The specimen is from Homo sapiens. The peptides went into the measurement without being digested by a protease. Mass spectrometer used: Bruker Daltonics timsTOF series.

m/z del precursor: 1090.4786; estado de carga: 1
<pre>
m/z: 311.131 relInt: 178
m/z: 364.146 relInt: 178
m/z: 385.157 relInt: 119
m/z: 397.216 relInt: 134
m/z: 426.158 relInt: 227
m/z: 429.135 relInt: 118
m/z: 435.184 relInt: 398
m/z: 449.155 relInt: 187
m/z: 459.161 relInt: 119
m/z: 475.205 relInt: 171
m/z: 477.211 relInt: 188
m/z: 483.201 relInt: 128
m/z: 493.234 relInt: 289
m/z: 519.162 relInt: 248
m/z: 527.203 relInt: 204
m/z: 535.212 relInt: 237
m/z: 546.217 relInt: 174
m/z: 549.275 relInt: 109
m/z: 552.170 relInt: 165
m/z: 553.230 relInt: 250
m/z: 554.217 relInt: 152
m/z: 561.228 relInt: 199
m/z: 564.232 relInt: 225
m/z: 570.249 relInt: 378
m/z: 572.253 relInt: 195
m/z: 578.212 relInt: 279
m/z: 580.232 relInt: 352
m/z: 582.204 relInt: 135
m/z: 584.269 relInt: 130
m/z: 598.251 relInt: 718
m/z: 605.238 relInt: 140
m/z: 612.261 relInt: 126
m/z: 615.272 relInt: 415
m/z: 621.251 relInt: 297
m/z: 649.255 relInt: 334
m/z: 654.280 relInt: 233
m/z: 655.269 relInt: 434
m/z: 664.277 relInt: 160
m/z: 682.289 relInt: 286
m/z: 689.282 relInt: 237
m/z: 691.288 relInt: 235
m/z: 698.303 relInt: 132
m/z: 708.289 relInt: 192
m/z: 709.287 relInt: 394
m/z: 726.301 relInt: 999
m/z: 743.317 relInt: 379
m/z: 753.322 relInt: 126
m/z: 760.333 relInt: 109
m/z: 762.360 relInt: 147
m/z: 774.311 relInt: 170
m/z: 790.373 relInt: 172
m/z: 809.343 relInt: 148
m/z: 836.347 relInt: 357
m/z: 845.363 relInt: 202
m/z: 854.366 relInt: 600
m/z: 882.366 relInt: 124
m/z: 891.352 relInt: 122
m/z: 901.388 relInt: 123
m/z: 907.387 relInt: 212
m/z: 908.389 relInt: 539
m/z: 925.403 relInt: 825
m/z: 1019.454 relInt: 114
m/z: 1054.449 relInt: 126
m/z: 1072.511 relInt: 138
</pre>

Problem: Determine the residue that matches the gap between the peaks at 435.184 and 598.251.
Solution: Spacing 163.067 -> tyrosine (Y), residue mass 163.063.

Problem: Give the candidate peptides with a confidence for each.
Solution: ATFDYQQAF
How sure: high

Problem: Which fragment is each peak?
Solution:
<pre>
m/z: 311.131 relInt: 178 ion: ?
m/z: 364.146 relInt: 178 ion: internal-TFD
m/z: 385.157 relInt: 119 ion: ?
m/z: 397.216 relInt: 134 ion: ?
m/z: 426.158 relInt: 227 ion: internal-FDY
m/z: 429.135 relInt: 118 ion: ?
m/z: 435.184 relInt: 398 ion: b4
m/z: 449.155 relInt: 187 ion: ?
m/z: 459.161 relInt: 119 ion: ?
m/z: 475.205 relInt: 171 ion: ?
m/z: 477.211 relInt: 188 ion: ?
m/z: 483.201 relInt: 128 ion: ?
m/z: 493.234 relInt: 289 ion: y4
m/z: 519.162 relInt: 248 ion: ?
m/z: 527.203 relInt: 204 ion: ?
m/z: 535.212 relInt: 237 ion: internal-DYQQ
m/z: 546.217 relInt: 174 ion: ?
m/z: 549.275 relInt: 109 ion: ?
m/z: 552.170 relInt: 165 ion: ?
m/z: 553.230 relInt: 250 ion: ?
m/z: 554.217 relInt: 152 ion: internal-FDYQ
m/z: 561.228 relInt: 199 ion: ?
m/z: 564.232 relInt: 225 ion: ?
m/z: 570.249 relInt: 378 ion: a5
m/z: 572.253 relInt: 195 ion: ?
m/z: 578.212 relInt: 279 ion: ?
m/z: 580.232 relInt: 352 ion: b5-H2O
m/z: 582.204 relInt: 135 ion: ?
m/z: 584.269 relInt: 130 ion: ?
m/z: 598.251 relInt: 718 ion: b5
m/z: 605.238 relInt: 140 ion: ?
m/z: 612.261 relInt: 126 ion: ?
m/z: 615.272 relInt: 415 ion: ?
m/z: 621.251 relInt: 297 ion: ?
m/z: 649.255 relInt: 334 ion: ?
m/z: 654.280 relInt: 233 ion: ?
m/z: 655.269 relInt: 434 ion: ?
m/z: 664.277 relInt: 160 ion: ?
m/z: 682.289 relInt: 286 ion: ?
m/z: 689.282 relInt: 237 ion: ?
m/z: 691.288 relInt: 235 ion: ?
m/z: 698.303 relInt: 132 ion: a6
m/z: 708.289 relInt: 192 ion: b6-H2O
m/z: 709.287 relInt: 394 ion: b6-NH3
m/z: 726.301 relInt: 999 ion: b6
m/z: 743.317 relInt: 379 ion: ?
m/z: 753.322 relInt: 126 ion: y6-H2O
m/z: 760.333 relInt: 109 ion: ?
m/z: 762.360 relInt: 147 ion: ?
m/z: 774.311 relInt: 170 ion: ?
m/z: 790.373 relInt: 172 ion: ?
m/z: 809.343 relInt: 148 ion: ?
m/z: 836.347 relInt: 357 ion: b7-H2O
m/z: 845.363 relInt: 202 ion: ?
m/z: 854.366 relInt: 600 ion: b7
m/z: 882.366 relInt: 124 ion: ?
m/z: 891.352 relInt: 122 ion: ?
m/z: 901.388 relInt: 123 ion: y7-NH3
m/z: 907.387 relInt: 212 ion: b8-H2O
m/z: 908.389 relInt: 539 ion: b8-NH3
m/z: 925.403 relInt: 825 ion: b8
m/z: 1019.454 relInt: 114 ion: y8
m/z: 1054.449 relInt: 126 ion: ?
m/z: 1072.511 relInt: 138 ion: ?
</pre>

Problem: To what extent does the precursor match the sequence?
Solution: The expected m/z is 1090.4840, making the error -5.0 ppm.

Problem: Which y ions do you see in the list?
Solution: y4 and y8.

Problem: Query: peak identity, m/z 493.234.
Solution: m/z 493.234 is due to y4, that is, the last 4 residues (QQAF), charge 1+.